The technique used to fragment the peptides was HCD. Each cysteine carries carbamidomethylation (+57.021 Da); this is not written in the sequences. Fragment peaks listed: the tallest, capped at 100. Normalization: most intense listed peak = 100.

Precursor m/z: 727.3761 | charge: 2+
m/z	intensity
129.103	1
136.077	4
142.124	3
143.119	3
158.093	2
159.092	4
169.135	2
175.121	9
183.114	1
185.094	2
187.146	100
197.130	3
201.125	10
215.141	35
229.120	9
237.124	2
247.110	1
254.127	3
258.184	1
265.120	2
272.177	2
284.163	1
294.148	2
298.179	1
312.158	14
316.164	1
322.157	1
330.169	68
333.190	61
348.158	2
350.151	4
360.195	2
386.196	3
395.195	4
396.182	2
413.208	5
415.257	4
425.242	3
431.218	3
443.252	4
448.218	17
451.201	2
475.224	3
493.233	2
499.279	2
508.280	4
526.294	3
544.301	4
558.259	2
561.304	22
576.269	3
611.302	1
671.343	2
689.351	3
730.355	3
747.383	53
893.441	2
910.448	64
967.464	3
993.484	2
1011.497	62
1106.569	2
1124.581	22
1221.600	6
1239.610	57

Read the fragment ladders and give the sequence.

With a charge of 2+, the precursor at m/z 727.3761 amounts to 1452.738 Da as a neutral molecule.

From a start of water plus a proton (19.018), the y ions read from the C-terminal end:
y1 175.121: +156.103 = R
y3 333.190: +158.069 = a gap consistent with A + S, or G + T
y4 448.218: +115.028 = D
y5 561.304: +113.086 = L/I
y6 747.383: +186.079 = W
y7 910.448: +163.065 = Y
y8 1011.497: +101.049 = T
y9 1124.581: +113.084 = L/I
y10 1239.610: +115.029 = D
From the final y ion to the full peptide (MH+): 214.13 = a gap consistent with L/I + T

b series read N-terminus first; origin at a proton (1.007):
b2 215.141: +214.134 = a gap consistent with L/I + T
b3 330.169: +115.028 = D
b4 443.252: +113.083 = L/I
b5 544.301: +101.049 = T
b7 893.441: +349.140 = a gap consistent with W + Y

The steps fix <214.134>DLTYWLD<158.069>R, where a mass stands for residues that they leave open. L = Leu or Ile.

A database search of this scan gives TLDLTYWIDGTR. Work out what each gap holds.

214.134 Da is TL, whose residues add up to 214.132.
158.069 Da is GT, whose residues add up to 158.069.
Calculated mass 1452.725 Da; observed 1452.738 Da.

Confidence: 99%
Ions assigned: 136.077 Y immonium, 158.093 y1-NH3, 159.092 W immonium, 175.121 y1, 187.146 a2, 197.130 b2-H2O, 201.125 int. LD-CO, 215.141 b2, 229.120 int. LD, 237.124 int. TY-CO, 247.110 int. TY-H2O, 265.120 int. TY, 312.158 b3-H2O, 316.164 y3-NH3, 322.157 int. YW-CO, 330.169 b3, 333.190 y3, 350.151 int. YW, 415.257 a4, 425.242 b4-H2O, 443.252 b4, 448.218 y4, 451.201 int. TYW, 493.233 int. DLTY, 526.294 b5-H2O, 544.301 b5, 561.304 y5, 611.302 y10-H2O^2, 689.351 b6-H2O, 730.355 y6-NH3, 747.383 y6, 893.441 b7, 910.448 y7, 993.484 y8-H2O, 1011.497 y8, 1106.569 y9-H2O, 1124.581 y9, 1221.600 y10-H2O, 1239.610 y10